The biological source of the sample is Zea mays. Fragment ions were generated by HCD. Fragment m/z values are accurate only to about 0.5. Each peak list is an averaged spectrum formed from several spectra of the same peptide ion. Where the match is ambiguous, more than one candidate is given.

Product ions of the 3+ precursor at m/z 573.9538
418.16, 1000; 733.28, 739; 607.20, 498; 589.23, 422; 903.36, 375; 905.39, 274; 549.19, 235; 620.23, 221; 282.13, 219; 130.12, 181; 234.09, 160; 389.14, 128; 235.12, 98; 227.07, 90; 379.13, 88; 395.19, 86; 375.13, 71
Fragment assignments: y2+ +SK = 234.09; y4+ +PS = 418.16; y7+ +EGE = 733.28; y9+ +AV = 903.36; b6+ = 607.20; y1-NH3+ = 130.12; b4-H2O+ = 389.14; b6-H2O+ = 589.23; a4+ = 379.13
Peptide: TM(+15.99)ASTVPLAVEGEPSSK
Probability: 90%
PTMs: oxidation on M2
Share of listed intensity explained: 74%
Organism: Zea mays
Residues whose order the peaks leave open: T1-V6, P7-L8, A9-V10, E11-E13, P14-S15, S16-K17